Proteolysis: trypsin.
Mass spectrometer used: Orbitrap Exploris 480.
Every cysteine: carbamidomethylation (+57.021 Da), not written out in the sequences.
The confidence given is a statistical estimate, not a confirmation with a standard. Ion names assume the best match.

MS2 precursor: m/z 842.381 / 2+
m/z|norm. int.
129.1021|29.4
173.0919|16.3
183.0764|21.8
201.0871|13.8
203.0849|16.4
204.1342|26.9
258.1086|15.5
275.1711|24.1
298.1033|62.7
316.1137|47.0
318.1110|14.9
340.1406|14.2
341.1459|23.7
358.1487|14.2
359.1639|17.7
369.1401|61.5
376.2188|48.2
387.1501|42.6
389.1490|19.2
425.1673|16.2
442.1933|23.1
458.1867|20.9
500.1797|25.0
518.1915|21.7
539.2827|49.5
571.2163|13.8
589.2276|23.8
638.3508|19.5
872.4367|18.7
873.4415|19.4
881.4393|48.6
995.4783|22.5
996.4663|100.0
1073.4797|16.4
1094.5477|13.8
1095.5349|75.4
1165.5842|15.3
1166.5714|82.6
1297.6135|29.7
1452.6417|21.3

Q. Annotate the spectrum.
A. y1-H2O (129.1021), a2 (173.0919), b2-H2O (183.0764), b2 (201.0871), int(AM) (203.0849), y2 (204.1342), int(ADA) (258.1086), y3 (275.1711), b3-H2O (298.1033), b3 (316.1137), int(DAM) (318.1110), b4-H2O (369.1401), y4 (376.2188), b4 (387.1501), int(ADAM) (389.1490), b5-H2O (500.1797), b5 (518.1915), y5 (539.2827), b6-H2O (571.2163), b6 (589.2276), y6 (638.3508), y9 (881.4393), y10 (996.4663), y11 (1095.5349), y12 (1166.5714), y13 (1297.6135)

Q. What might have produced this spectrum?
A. EADAMAVDGGQ[Deamidated]VYTAGK [probable]

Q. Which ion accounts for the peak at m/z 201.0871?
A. Peak at m/z 201.0871, assigned b2: the first 2 residues (EA), charge 1+.